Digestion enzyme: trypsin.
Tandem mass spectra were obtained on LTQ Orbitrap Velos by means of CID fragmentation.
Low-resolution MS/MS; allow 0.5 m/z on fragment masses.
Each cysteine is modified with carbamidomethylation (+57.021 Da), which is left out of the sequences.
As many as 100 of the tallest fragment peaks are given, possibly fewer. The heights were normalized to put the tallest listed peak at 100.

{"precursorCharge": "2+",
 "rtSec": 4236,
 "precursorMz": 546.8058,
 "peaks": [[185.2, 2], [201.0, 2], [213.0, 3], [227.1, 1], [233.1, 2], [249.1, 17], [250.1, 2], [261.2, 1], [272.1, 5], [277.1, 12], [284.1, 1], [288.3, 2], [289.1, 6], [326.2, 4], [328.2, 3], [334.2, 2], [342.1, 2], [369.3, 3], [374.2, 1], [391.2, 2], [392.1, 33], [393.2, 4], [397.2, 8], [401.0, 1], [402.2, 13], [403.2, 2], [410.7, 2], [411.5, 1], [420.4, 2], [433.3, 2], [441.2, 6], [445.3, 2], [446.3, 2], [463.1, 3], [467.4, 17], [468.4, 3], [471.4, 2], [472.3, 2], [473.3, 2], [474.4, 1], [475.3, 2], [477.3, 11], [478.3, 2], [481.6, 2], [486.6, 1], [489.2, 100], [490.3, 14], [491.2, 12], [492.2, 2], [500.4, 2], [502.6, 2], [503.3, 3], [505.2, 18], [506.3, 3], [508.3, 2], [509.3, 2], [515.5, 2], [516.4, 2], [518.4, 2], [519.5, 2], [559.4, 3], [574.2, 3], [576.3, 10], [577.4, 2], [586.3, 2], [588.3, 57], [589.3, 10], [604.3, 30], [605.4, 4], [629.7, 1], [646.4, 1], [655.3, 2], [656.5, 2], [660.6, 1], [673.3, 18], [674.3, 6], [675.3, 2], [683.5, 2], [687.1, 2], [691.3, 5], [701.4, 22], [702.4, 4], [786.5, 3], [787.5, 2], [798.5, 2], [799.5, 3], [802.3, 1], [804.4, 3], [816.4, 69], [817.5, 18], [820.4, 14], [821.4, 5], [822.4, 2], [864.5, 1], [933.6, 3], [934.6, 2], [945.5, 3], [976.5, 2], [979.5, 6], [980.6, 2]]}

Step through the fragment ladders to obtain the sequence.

The precursor has m/z 546.8058 and charge 2+, which gives a neutral mass of 1091.597 Da.

Starting from water plus a proton (19.018), the y series reads from the C-terminus:
y2 289.1: +270.1 = possibly N + R
y3 402.2: +113.1 = L/I
y4 489.2: +87.0 = S
y5 588.3: +99.1 = V
y6 701.4: +113.1 = L/I
y7 816.4: +115.0 = D
y8 979.5: +163.1 = Y
End of the y ladder to MH+: 113.1 = L/I

The b ions, taken from the N-terminus, build up from a proton (1.007):
b2 277.1: +276.1 = possibly E + F, or E + M(+15.99), or L/I + Y
b3 392.1: +115.0 = D
b4 505.2: +113.1 = L/I
b5 604.3: +99.1 = V
b6 691.3: +87.0 = S
b7 804.4: +113.1 = L/I
From: last b ion; to: whole peptide (MH+ - H2O); difference: 270.2 = possibly N + R

What the steps support is LYDLVSL{270.1}; they leave the rest open. Each L may be isoleucine.

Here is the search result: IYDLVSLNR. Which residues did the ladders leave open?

270.1: NR, 270.144 by calculation
The peptide's calculated mass is 1091.598 Da.

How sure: confident
Peak annotations: a(2)+ = 249.1; y(2)-NH3+ = 272.1; b(2)+ = 277.1; y(2)+ = 289.1; b(3)+ = 392.1; b(3)+ iso1 = 393.2; y(3)+ = 402.2; y(3)+ iso1 = 403.2; a(4)+ = 477.3; y(4)+ = 489.2; y(4)+ iso1 = 490.3; b(4)+ = 505.2; b(4)+ iso1 = 506.3; a(5)+ = 576.3; b(5)-H2O+ = 586.3; y(5)+ = 588.3; y(5)+ iso1 = 589.3; b(5)+ = 604.3; b(5)+ iso1 = 605.4; b(6)-H2O+ = 673.3; b(6)-H2O+ iso1 = 674.3; b(6)+ = 691.3; y(6)+ = 701.4; y(6)+ iso1 = 702.4; b(7)-H2O+ = 786.5; b(7)-H2O+ iso1 = 787.5; y(7)-NH3+ = 799.5; b(7)+ = 804.4; y(7)+ = 816.4; y(7)+ iso1 = 817.5; y(8)+ = 979.5; y(8)+ iso1 = 980.6